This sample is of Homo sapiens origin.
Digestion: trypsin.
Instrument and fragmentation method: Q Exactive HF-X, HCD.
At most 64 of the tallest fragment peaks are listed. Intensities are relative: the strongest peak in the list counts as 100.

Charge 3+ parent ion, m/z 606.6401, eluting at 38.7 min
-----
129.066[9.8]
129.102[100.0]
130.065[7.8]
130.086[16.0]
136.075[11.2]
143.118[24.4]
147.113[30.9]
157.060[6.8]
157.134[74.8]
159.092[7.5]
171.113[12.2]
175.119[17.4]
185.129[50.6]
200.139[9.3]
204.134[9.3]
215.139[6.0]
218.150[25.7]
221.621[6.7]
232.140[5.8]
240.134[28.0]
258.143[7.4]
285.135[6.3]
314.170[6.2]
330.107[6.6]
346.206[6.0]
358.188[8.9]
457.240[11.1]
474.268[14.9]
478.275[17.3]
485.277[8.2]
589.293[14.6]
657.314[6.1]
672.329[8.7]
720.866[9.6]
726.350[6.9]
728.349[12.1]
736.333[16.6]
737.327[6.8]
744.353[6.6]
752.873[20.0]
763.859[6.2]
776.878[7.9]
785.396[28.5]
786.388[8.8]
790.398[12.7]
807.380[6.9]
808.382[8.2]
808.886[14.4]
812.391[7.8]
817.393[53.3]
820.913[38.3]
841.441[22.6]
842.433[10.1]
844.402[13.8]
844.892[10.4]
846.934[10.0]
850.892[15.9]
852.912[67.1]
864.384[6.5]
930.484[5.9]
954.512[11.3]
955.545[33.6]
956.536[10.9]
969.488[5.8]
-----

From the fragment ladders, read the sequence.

For precursor m/z 606.6401 and charge 3+: neutral mass 1816.898 Da.

y-ion ladder, read starting at the C-terminus, from H2O plus a proton (19.018):
y1 147.113: +128.095 = K
y2 218.150: +71.037 = A
y3 346.206: +128.056 = Q
y4 474.268: +128.062 = Q
y5 589.293: +115.025 = D
y6 736.333: +147.040 = M(+15.99)
y7 864.384: +128.051 = Q
From the end of the y ladder to the whole peptide (MH+): 953.52 = a gap, left open

Beginning at a proton (1.007), read the b ions from the N-terminus:
b2 185.129: +184.122 = a gap that may be A + L/I (this step gives no order)
b3 314.170: +129.041 = E
b? 841.441: +527.271 = a gap, left open
b? 954.512: +113.071 = L/I

Putting the steps together: [184.122 Da]E[527.271 Da]LQM[Oxidation]DQQAK. This is not a full sequence. Leu and Ile weigh the same, so both are written L.

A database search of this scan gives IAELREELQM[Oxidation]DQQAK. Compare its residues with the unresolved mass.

IA weighs 184.121, for the gap of 184.122.
LREE weighs 527.270, for the gap of 527.271.
Peptide mass: 1816.899 Da (calculated).

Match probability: 0.99
Peak assignments: 129.102 y1-H2O, 130.086 y1-NH3, 147.113 y1, 157.134 a2, 185.129 b2, 200.139 y2-H2O, 218.150 y2, 314.170 b3, 346.206 y3, 457.240 y4-NH3, 474.268 y4, 589.293 y5, 672.329 y6-CH4SO, 728.349 b12-NH3++, 736.333 y6, 744.353 y12-NH3++, 752.873 y12++, 785.396 y13-CH4SO++, 808.382 y13-H2O++, 808.886 y13-NH3++, 817.393 y13++, 820.913 y14-CH4SO++, 841.441 b7, 844.402 y14-NH3++, 852.912 y14++, 864.384 y7, 954.512 b8